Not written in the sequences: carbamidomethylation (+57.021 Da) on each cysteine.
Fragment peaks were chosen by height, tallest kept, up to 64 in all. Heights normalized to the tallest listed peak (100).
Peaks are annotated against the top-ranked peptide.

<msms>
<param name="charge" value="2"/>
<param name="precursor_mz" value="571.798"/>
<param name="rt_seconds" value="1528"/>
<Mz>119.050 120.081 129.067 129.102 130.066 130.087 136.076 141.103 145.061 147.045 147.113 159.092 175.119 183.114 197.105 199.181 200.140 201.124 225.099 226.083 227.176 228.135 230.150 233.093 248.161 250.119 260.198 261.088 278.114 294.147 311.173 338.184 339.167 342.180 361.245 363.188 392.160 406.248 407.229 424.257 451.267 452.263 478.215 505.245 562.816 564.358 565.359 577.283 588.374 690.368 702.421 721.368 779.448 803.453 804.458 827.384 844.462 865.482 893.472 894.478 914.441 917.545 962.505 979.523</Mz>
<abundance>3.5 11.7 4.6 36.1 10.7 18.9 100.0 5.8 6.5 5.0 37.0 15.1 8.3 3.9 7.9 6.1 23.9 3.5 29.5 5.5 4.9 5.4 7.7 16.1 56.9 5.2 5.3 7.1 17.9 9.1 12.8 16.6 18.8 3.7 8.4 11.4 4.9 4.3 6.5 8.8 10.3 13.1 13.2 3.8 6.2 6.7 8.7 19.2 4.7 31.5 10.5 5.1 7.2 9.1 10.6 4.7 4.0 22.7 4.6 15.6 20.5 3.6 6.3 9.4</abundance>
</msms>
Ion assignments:
129.102	y1-H2O
130.087	y1-NH3
136.076	immonium Y
147.113	y1
230.150	y2-H2O
248.161	y2
250.119	a2
261.088	b2-NH3
278.114	b2
342.180	internal NNL
361.245	y3
392.160	internal NYN
505.245	internal YNNL
588.374	y5
702.421	y6
865.482	y7
962.505	y8-NH3
979.523	y8
ID: YNYNNLLTK
Conf.: confident
Modified residues: none
Theoretical neutral mass: 1141.5768 Da
Bond coverage: 7 of 8
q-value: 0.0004
Precursor neutral mass: 1141.581 Da
Order not shown by the fragments: N5-L6

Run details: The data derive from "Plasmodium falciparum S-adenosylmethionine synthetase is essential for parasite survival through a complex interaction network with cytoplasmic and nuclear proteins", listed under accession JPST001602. The sample: organism: Plasmodium falciparum; strain: NF54; extract: streptavidin pull-down of biotinylated proteins; method: nanoLC-MS/MS Orbitrap Exploris 480 DDA positive mode. enzyme=trypsin. Ions fragmented via HCD.